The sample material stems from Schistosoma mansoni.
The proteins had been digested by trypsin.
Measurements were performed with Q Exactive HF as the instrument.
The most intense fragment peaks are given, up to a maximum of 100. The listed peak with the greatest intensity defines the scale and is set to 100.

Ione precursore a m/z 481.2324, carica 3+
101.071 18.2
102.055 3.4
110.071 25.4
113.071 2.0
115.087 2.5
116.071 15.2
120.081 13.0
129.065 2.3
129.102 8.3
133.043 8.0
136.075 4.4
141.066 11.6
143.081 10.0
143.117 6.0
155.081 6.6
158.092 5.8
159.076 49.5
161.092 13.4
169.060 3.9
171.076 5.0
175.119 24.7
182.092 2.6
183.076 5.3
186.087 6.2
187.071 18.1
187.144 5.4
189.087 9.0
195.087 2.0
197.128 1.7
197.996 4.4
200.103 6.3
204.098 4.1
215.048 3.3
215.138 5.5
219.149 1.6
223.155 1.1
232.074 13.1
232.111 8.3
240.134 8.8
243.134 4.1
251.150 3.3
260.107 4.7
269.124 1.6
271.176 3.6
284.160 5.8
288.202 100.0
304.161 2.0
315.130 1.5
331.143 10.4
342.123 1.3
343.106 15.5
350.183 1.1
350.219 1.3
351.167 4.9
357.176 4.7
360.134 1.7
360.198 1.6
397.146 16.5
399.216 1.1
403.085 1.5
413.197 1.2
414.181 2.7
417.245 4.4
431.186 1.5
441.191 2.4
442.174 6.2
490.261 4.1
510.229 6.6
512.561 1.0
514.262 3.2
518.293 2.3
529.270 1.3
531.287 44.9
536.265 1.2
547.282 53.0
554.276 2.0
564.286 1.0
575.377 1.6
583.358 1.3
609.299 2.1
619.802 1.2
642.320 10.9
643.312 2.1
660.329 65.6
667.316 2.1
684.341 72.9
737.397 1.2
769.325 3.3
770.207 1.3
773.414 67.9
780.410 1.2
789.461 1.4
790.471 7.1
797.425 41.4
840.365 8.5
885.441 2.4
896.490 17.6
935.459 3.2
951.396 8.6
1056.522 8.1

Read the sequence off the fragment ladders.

The 3+ precursor ion, m/z 481.2324, has neutral mass 1440.675 Da.

Beginning at water plus a proton (19.018), read the y ions from the C-terminus:
y1 175.119: +156.101 = R
y2 288.202: +113.083 = L/I
y4 490.261: +202.059 = a gap that may be A + M, or D + S (this step gives no order)
y5 547.282: +57.021 = G
y6 684.341: +137.059 = H
y7 797.425: +113.084 = L/I
y8 896.490: +99.065 = V
y9 1056.522: +160.032 = C(+57.02)
Going from the last y ion to the whole peptide (MH+): 385.16 = a gap, left open

Beginning at a proton (1.007), read the b ions from the N-terminus:
b 187.071: +186.064 = a gap that may be W, or A + D, or E + G (this step gives no order)
b 315.130: +128.059 = Q

From b 315.130, y 1056.522 and the neutral mass: 71.04 = A

The steps fix <186.064>QAC[+57.0215]VLHG<202.059>LR, where a mass stands for residues that they leave open. L = Leu or Ile.

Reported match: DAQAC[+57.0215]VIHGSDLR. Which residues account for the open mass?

186.064 Da is DA, whose residues add up to 186.064.
202.059 Da is SD, whose residues add up to 202.059.
Calculated mass 1440.678 Da; observed 1440.675 Da.

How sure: 99%
Annotation: 101.07 is immonium Q; 110.07 is immonium H; 133.04 is immonium C(cam); 158.09 is y1-NH3; 159.08 is a2; 169.06 is b2-H2O; 175.12 is y1; 187.07 is b2; 195.09 is internal-HG; 200.10 is internal-AQ; 223.16 is internal-IH-CO; 232.07 is internal-AC[+57.0215]; 232.11 is internal-C[+57.0215]V-CO; 251.15 is internal-IH; 260.11 is internal-C[+57.0215]V; 271.18 is y2-NH3; 288.20 is y2; 315.13 is b3; 331.14 is internal-AC[+57.0215]V; 350.22 is internal-VIH; 360.13 is internal-QAC[+57.0215]; 397.15 is internal-HGSD; 399.22 is y7++; 490.26 is y4; 529.27 is y5-H2O; 547.28 is y5; 564.29 is y10++; 619.80 is y11-NH3++; 667.32 is y6-NH3; 684.34 is y6; 797.43 is y7; 896.49 is y8; 1056.52 is y9
Probable second peptide in the scan: STLENLER (2+), giving 189.09 is b2; 304.16 is y2; 417.25 is y3; 531.29 is y4; 660.33 is y5; 773.41 is y6